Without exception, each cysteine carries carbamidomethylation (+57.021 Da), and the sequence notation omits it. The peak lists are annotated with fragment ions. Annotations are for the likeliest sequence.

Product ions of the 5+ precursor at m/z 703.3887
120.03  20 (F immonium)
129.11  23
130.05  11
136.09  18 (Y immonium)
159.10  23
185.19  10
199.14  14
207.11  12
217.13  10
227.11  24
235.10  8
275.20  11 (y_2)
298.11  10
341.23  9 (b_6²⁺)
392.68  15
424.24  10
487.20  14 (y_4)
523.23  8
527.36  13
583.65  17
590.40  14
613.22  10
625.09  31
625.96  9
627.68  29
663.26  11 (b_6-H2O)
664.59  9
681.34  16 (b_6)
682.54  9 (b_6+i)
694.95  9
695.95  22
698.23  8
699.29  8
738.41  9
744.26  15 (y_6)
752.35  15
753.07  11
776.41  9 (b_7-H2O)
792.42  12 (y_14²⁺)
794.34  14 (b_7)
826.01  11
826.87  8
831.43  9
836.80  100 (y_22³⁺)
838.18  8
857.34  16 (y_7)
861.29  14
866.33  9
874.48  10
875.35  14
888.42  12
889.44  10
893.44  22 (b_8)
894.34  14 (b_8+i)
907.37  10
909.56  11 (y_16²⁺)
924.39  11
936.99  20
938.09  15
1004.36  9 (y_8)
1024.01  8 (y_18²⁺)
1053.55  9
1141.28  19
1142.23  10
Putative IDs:
#1 ELKPNVLVIPEAYTKPHPSAPNLFIEQPDKK, probability 0.99
Mods: none | Elemental formula: C163H258N40O46 | Calculated monoisotopic mass: 3511.9079 Da | Precursor mass error: -0.2 ppm | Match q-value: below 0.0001 | Protein: Integrator complex subunit 9 (IntS9, Q95TS5) | Organism: Drosophila melanogaster | Precursor neutral mass: 3511.907 Da

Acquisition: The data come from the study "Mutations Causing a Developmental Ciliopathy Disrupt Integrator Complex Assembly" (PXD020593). Species in the dataset: Drosophila melanogaster and Homo sapiens. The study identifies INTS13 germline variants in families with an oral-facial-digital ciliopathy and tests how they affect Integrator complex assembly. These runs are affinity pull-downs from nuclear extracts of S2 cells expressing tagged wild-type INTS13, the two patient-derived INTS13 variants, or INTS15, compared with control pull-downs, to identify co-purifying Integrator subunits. Sample details: strain: S2. The enzyme used for digestion was trypsin. Recorded on Orbitrap Fusion. Expect fragment mass errors of up to 0.5 m/z.